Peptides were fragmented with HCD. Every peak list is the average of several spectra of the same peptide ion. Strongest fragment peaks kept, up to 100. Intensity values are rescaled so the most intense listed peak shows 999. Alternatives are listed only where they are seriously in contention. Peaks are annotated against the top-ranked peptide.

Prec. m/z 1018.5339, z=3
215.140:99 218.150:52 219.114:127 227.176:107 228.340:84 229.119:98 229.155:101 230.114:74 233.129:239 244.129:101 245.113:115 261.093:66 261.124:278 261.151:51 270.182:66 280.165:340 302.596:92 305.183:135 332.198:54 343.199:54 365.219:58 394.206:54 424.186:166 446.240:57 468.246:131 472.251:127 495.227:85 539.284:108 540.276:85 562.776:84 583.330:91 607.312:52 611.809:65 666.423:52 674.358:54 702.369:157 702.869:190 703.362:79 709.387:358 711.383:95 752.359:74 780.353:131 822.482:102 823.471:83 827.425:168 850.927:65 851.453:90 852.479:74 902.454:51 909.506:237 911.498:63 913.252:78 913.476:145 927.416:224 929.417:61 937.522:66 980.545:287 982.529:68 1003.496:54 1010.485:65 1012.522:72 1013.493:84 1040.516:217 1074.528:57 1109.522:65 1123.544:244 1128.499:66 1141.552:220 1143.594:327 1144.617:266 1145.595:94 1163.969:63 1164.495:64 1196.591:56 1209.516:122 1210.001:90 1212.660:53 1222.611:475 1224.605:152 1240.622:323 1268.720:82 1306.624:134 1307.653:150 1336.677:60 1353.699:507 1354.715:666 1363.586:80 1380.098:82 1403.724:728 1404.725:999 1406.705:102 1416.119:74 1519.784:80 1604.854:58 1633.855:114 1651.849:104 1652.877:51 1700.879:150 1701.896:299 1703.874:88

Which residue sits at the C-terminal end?
K, lysine.

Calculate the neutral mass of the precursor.
3052.580 Da, from (m/z − 1.00728) × 3.

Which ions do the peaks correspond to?
1404.725 (y26-NH3++), 1403.724 (y13), 1354.715 (b12 M+1), 1353.699 (b12), 1222.611 (b11-H2O), 709.387 (y7), 1143.594 (y11), 1240.622 (b11), 1701.896 (y16 M+1), 980.545 (y10), 261.124 (int(PY)), 1123.544 (b10-H2O), 233.129 (int(PY-CO)), 909.506 (y9), 927.416 (b8), 1141.552 (b10), 1040.516 (b9), 702.869 (y13++ M+1), 424.186 (int(PYY)), 702.369 (y13++), 1700.879 (y16), 305.183 (y3), 468.246 (y4), 780.353 (b7), 539.284 (y5), 822.482 (y8), 215.140 (int(LT)), 229.119 (b2), 495.227 (int(PYYA)), 1519.784 (b14-H2O), 703.362 (y13++ M+2), 752.359 (a7), 1012.522 (precursor-H2O+++), 611.809 (b11-H2O++), 218.150 (y2)

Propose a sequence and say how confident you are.
IDDAEVHFLTVIPSLPYYASLGLAYSAK
How sure: 0.99

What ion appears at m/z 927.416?
Ion b8 is the peak at m/z 927.416: the first 8 residues (IDDAEVHF), charge 1+.

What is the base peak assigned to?
Ion y26-NH3++ is the peak at m/z 1404.725: the last 26 residues (DAEVHFLTVIPSLPYYASLGLAYSAK), charge 2+ after loss of ammonia.